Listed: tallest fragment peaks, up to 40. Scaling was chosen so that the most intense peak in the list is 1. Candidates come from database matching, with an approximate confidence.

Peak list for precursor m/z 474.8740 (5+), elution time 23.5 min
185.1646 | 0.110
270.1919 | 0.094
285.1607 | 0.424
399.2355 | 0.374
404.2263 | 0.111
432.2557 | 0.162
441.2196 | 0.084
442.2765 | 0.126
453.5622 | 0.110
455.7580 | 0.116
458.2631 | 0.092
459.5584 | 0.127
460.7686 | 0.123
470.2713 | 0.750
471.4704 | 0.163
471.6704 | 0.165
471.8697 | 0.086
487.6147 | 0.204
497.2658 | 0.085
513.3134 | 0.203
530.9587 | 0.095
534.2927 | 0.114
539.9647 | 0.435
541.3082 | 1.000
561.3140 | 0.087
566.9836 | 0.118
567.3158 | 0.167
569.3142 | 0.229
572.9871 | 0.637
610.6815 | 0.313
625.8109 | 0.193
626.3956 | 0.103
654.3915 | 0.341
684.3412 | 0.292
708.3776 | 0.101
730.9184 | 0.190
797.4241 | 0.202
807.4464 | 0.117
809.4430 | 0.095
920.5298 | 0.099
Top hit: RLEAALVKRPNPDILDHERK
Reliability: confident
PTMs: none; Theoretical neutral mass: 2369.3292 Da; Bonds covered: 12 of 19; From protein: Serine/arginine repetitive matrix protein 2 (SRRM2, Q9UQ35); Location: 44-63; Stretches of unproven order: R1-L2, R9-D13, E18-K20
Assigned peaks:
270.19 → b2
285.16 → y4++
399.24 → b3
432.26 → y3
442.28 → a4
455.76 → y7++
470.27 → b4
471.47 → parent-NH3^5
471.67 → parent-NH3^5 isotope
471.87 → parent-NH3^5 2nd isotope
487.61 → b13+++
497.27 → y12+++
513.31 → a5
539.96 → y13+++
541.31 → b5
569.31 → y4
572.99 → y14+++
610.68 → y15+++
626.40 → a6
654.39 → b6
684.34 → y5
730.92 → b13++
797.42 → y6
809.44 → y13++

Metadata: The material is from Homo sapiens. Sample conditions: strain: HEK293T; material: cells. Proteolysis was carried out with trypsin. Note that fragmentation was by HCD.